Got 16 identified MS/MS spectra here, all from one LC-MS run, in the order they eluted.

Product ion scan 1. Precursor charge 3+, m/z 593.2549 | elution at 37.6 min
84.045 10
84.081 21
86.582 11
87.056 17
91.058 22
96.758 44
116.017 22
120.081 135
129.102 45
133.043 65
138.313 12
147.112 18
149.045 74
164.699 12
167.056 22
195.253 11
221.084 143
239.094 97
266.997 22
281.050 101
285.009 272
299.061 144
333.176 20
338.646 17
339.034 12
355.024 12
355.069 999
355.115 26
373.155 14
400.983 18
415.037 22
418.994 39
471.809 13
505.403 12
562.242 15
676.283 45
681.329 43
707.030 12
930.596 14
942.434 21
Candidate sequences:
- RSTGC(cam)NC(cam)GGFGGPHGEK (prob. 90%)
Modifications: carbamidomethylation on C5 and carbamidomethylation on C7 | Calculated monoisotopic mass: 1776.7420 Da | Matched intensity: 18% | Observed mass: 1776.743 Da
Peak annotations:
84.05: immonium E-H2O
84.08: immonium K-NH3
87.06: immonium N
120.08: immonium F
129.10: y(1)-H2O
133.04: immonium C(cam)
147.11: y(1)
333.18: y(3)
338.65: b(6)++
562.24: b(5)
676.28: b(6)
681.33: y(7)
942.43: y(10)

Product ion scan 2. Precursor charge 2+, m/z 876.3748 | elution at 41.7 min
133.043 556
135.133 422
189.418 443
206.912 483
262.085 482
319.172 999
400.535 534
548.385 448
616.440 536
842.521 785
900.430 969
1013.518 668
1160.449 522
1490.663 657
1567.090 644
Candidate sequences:
- C(cam)TC(cam)STELNTQTHGSR (prob. 90%)
Modifications: carbamidomethylation on C1 and carbamidomethylation on C3 | Calculated monoisotopic mass: 1750.7363 Da | Matched intensity: 47% | Observed mass: 1750.735 Da
Peak annotations:
133.04: a(1)
262.09: b(2)
319.17: y(3)
900.43: y(8)
1013.52: y(9)
1490.66: y(13)

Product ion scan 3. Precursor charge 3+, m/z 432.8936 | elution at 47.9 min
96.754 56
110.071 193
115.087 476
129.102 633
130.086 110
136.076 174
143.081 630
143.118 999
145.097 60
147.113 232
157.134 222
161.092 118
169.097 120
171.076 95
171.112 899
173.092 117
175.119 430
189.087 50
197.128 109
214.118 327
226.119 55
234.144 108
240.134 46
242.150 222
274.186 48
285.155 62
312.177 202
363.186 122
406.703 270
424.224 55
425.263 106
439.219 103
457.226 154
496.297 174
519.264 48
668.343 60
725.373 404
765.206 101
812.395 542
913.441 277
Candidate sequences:
- VAAAATSGGDAIHR (prob. 99%)
Modifications: none | Calculated monoisotopic mass: 1295.6582 Da | Matched intensity: 76% | Observed mass: 1295.659 Da
Peak annotations:
110.07: immonium H
115.09: internal-AA-CO
143.08: internal-AA
143.12: a(2)
145.10: internal-AT-CO
161.09: internal-TS-CO
171.08: internal-TS-H2O
171.11: b(2)
173.09: internal-AT
175.12: y(1)
189.09: internal-TS
214.12: internal-AAA
242.15: b(3)
285.16: internal-AAAA
312.18: y(2)
363.19: y(7)++
406.70: y(8)++
425.26: y(3)
457.23: y(9)++
496.30: y(4)
519.26: y(11)-H2O++
668.34: y(6)
725.37: y(7)
812.40: y(8)
913.44: y(9)

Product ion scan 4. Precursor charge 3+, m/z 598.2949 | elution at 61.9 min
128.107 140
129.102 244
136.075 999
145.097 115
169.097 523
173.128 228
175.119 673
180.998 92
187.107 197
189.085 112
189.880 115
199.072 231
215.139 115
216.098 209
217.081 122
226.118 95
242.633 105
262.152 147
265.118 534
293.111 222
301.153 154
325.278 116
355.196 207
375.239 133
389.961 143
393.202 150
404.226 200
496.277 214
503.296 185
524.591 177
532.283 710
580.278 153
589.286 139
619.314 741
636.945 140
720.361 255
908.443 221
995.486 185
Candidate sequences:
- VSPAVSQSESTTSGATQR (prob. 90%)
Modifications: none | Calculated monoisotopic mass: 1791.8599 Da | Matched intensity: 48% | Observed mass: 1791.863 Da
Peak annotations:
169.10: b(2)-H2O
175.12: y(1)
187.11: b(2)
189.09: internal-ST
199.07: internal-SE-H2O
216.10: internal-SQ
217.08: internal-SE
301.15: y(6)-H2O++
355.20: b(4)
404.23: y(3)
532.28: y(5)
619.31: y(6)
720.36: y(7)
908.44: y(9)

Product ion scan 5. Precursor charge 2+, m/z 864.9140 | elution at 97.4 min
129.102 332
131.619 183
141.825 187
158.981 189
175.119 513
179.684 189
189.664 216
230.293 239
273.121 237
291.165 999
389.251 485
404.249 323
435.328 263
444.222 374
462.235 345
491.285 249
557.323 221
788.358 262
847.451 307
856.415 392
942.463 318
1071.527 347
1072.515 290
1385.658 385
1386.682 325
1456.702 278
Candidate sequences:
- GSQAGEKEFYQDTIR (prob. 90%)
Modifications: none | Calculated monoisotopic mass: 1727.8115 Da | Matched intensity: 35% | Observed mass: 1727.813 Da
Peak annotations:
175.12: y(1)
273.12: b(3)
389.25: y(3)
856.42: precursor-NH3++
942.46: y(7)
1071.53: y(8)
1385.66: y(11)
1456.70: y(12)

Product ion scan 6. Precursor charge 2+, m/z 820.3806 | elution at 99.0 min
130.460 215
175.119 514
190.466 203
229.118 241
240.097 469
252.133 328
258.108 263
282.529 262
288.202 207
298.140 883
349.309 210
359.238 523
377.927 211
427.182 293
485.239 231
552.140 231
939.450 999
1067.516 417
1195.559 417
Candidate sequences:
- ESVEQQSDSYQAIR (prob. 90%)
Modifications: none | Calculated monoisotopic mass: 1638.7485 Da | Matched intensity: 73% | Observed mass: 1638.747 Da
Peak annotations:
175.12: y(1)
229.12: internal-VE
240.10: internal-EQ-H2O
258.11: internal-EQ
288.20: y(2)
298.14: b(3)-H2O
359.24: y(3)
427.18: b(4)-H2O
939.45: y(8)
1067.52: y(9)
1195.56: y(10)

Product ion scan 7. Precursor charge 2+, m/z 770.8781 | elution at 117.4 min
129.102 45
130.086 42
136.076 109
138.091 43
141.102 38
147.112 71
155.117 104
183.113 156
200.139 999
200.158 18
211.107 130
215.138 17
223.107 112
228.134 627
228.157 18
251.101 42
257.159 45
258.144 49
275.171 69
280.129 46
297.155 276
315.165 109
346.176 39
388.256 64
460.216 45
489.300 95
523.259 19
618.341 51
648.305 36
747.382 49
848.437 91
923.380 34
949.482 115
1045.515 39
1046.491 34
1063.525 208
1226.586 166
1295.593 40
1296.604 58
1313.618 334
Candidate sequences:
- NLSYNTTEETLQK (prob. 99%)
Modifications: none | Calculated monoisotopic mass: 1539.7417 Da | Matched intensity: 87% | Observed mass: 1539.742 Da
Peak annotations:
129.10: y(1)-H2O
130.09: y(1)-NH3
136.08: immonium Y
147.11: y(1)
200.14: a(2)
211.11: b(2)-NH3
215.14: internal-TL
223.11: internal-SY-CO
228.13: b(2)
251.10: internal-SY
257.16: y(2)-H2O
258.14: y(2)-NH3
275.17: y(2)
297.16: b(3)-H2O
315.17: b(3)
388.26: y(3)
460.22: b(4)-H2O
489.30: y(4)
523.26: y(9)-H2O++
618.34: y(5)
648.31: y(11)-H2O++
747.38: y(6)
848.44: y(7)
949.48: y(8)
1045.52: y(9)-H2O
1046.49: y(9)-NH3
1063.53: y(9)
1226.59: y(10)
1313.62: y(11)

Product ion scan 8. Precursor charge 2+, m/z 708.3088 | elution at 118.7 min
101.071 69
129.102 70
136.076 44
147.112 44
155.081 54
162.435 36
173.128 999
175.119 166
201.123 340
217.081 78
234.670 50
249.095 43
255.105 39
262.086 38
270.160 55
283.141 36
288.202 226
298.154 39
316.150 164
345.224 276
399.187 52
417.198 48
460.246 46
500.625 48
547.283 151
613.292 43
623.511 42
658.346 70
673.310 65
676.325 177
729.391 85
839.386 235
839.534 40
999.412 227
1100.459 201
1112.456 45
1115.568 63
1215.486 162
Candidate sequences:
- SLDTC(cam)YESDGIR (prob. 99%)
Modifications: carbamidomethylation on C5 | Calculated monoisotopic mass: 1414.6035 Da | Matched intensity: 78% | Observed mass: 1414.603 Da
Peak annotations:
136.08: immonium Y
173.13: a(2)
175.12: y(1)
201.12: b(2)
217.08: internal-DT
262.09: internal-TC(cam)
288.20: y(2)
316.15: b(3)
345.22: y(3)
399.19: b(4)-H2O
417.20: b(4)
460.25: y(4)
547.28: y(5)
676.33: y(6)
839.39: y(7)
999.41: y(8)
1100.46: y(9)
1215.49: y(10)

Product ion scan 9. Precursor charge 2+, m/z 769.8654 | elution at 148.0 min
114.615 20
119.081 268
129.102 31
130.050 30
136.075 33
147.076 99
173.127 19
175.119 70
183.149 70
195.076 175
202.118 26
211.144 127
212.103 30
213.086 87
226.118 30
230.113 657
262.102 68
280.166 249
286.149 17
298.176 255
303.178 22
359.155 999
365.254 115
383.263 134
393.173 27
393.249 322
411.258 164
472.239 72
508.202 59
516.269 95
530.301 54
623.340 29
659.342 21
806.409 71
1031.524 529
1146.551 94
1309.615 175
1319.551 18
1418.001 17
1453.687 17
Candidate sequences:
- TQYDPQFENLQR (prob. 99%)
Modifications: none | Calculated monoisotopic mass: 1537.7161 Da | Matched intensity: 38% | Observed mass: 1537.716 Da
Peak annotations:
136.08: immonium Y
175.12: y(1)
202.12: a(2)
212.10: b(2)-H2O
213.09: b(2)-NH3
230.11: b(2)
286.15: y(2)-NH3
303.18: y(2)
393.17: b(3)
508.20: b(4)
516.27: y(8)++
530.30: y(4)
659.34: y(5)
806.41: y(6)
1031.52: y(8)
1146.55: y(9)
1309.62: y(10)

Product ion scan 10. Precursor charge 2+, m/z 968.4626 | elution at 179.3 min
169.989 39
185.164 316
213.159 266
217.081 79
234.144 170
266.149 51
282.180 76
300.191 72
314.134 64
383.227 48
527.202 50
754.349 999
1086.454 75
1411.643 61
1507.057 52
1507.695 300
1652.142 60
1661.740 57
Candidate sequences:
- LVSEPPAGVTFDSESADSK (prob. 90%)
Modifications: none | Calculated monoisotopic mass: 1934.9109 Da | Matched intensity: 87% | Observed mass: 1934.911 Da
Peak annotations:
185.16: a(2)
213.16: b(2)
217.08: internal-SE
234.14: y(2)
266.15: internal-PPA
282.18: b(3)-H2O
300.19: b(3)
314.13: internal-SEP
754.35: y(15)++
1086.45: y(10)
1507.70: y(15)

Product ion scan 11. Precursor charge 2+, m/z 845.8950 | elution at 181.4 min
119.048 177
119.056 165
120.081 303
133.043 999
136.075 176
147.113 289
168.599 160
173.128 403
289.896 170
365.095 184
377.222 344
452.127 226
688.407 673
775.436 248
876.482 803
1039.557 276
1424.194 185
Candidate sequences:
- SLC(cam)GM(ox)SYTSPTIMVK (prob. 90%)
Modifications: carbamidomethylation on C3 and oxidation on M5 | Calculated monoisotopic mass: 1689.7776 Da | Matched intensity: 80% | Observed mass: 1689.775 Da
Peak annotations:
133.04: immonium C(cam)
136.08: immonium Y
147.11: y(1)
173.13: a(2)
365.10: internal-C(cam)GM(ox)
377.22: y(3)
452.13: internal-C(cam)GM(ox)S
688.41: y(6)
775.44: y(7)
876.48: y(8)
1039.56: y(9)

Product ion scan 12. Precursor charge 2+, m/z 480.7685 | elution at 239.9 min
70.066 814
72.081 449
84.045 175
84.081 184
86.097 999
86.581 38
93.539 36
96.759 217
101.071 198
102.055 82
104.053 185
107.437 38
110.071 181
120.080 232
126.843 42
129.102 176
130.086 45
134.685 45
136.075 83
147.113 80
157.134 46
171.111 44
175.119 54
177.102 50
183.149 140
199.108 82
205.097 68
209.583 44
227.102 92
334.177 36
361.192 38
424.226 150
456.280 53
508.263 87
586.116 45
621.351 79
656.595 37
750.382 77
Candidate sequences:
- LPEIFWR (prob. 99%)
Modifications: none | Calculated monoisotopic mass: 959.5229 Da | Matched intensity: 56% | Observed mass: 959.522 Da
Peak annotations:
70.07: immonium P
84.05: immonium E-H2O
86.10: immonium L/I
102.06: immonium E
120.08: immonium F
175.12: y(1)
183.15: a(2)
199.11: internal-PE-CO
227.10: internal-PE
361.19: y(2)
424.23: y(6)++
508.26: y(3)
621.35: y(4)
750.38: y(5)

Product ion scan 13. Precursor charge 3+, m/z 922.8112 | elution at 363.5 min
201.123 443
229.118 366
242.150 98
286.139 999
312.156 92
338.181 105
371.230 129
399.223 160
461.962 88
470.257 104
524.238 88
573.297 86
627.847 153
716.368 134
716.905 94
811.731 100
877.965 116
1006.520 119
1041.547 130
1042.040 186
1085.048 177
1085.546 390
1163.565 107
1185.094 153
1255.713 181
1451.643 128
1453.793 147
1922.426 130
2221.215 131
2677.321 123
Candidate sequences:
- DLGLAQSAANATNSPTPLGSLAHQLYR (prob. 90%)
Modifications: none | Calculated monoisotopic mass: 2765.4097 Da | Matched intensity: 65% | Observed mass: 2765.412 Da
Peak annotations:
201.12: a(2)
229.12: b(2)
242.15: internal-QL
286.14: b(3)
338.18: y(2)
371.23: a(4)
399.22: b(4)
470.26: b(5)
627.85: y(11)++
877.97: y(16)++
1041.55: y(20)++
1042.04: y(20)++ iso1
1085.05: y(21)++
1085.55: b(23)-H2O++

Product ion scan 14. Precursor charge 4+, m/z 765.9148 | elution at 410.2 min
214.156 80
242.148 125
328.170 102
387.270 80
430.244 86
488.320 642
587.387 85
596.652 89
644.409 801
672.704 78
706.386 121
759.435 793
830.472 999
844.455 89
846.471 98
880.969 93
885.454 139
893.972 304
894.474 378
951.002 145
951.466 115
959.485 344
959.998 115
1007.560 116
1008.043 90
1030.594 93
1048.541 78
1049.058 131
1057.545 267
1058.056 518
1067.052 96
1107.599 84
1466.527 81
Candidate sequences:
- QLNSIIKDDERVEFVMLTVADGVTLVR (prob. 90%)
Modifications: none | Calculated monoisotopic mass: 3059.6325 Da | Matched intensity: 77% | Observed mass: 3059.630 Da
Peak annotations:
214.16: a(2)
242.15: b(2)
387.27: y(3)
488.32: y(4)
587.39: y(5)
644.41: y(6)
706.39: b(12)++
759.44: y(7)
830.47: y(8)
885.45: b(15)-NH3++
893.97: b(15)++
894.47: b(15)++ iso1
959.49: b(16)++
1030.59: y(10)
1057.55: b(18)-H2O++
1058.06: b(18)-NH3++

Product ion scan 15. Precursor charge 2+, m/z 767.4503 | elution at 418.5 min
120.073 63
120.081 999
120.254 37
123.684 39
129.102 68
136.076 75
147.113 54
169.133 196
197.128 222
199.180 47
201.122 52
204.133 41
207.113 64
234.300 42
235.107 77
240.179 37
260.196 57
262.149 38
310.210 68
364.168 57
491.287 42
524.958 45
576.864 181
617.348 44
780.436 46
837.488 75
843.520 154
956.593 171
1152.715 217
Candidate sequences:
- FSFPVIILDEILK (prob. 99%)
Modifications: none | Calculated monoisotopic mass: 1532.8854 Da | Matched intensity: 79% | Observed mass: 1532.886 Da
Peak annotations:
120.08: immonium F
129.10: y(1)-H2O
147.11: y(1)
169.13: internal-PV-CO
197.13: internal-PV
207.11: a(2)
235.11: b(2)
260.20: y(2)
310.21: internal-PVI
364.17: b(3)-H2O
576.86: y(10)++
617.35: y(5)
843.52: y(7)
956.59: y(8)
1152.72: y(10)

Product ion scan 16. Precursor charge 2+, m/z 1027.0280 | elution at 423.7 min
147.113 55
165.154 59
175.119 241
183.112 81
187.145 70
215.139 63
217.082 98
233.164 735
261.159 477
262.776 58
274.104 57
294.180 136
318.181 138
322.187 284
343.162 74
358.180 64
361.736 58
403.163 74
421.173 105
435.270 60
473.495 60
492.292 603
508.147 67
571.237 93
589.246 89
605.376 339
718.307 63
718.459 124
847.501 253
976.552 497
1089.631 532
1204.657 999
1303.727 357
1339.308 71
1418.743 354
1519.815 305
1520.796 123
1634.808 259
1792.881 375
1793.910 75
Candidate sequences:
- IFGTDTDVDIEELLGLFR (prob. 99%)
Modifications: none | Calculated monoisotopic mass: 2052.0415 Da | Matched intensity: 83% | Observed mass: 2052.041 Da
Peak annotations:
175.12: y(1)
217.08: internal-TD
233.16: a(2)
261.16: b(2)
274.10: internal-GTD
318.18: b(3)
322.19: y(2)
421.17: internal-FGTD
435.27: y(3)
492.29: y(4)
605.38: y(5)
718.46: y(6)
847.50: y(7)
976.55: y(8)
1089.63: y(9)
1204.66: y(10)
1303.73: y(11)
1418.74: y(12)
1519.82: y(13)
1634.81: y(14)
1792.88: y(16)

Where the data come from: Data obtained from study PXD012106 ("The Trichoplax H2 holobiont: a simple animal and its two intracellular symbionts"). Species of origin: Trichoplax sp. H2. Conditions of this sample: material: whole animals. Protease used: trypsin. Recorded with HCD fragmentation (instrument: Q Exactive).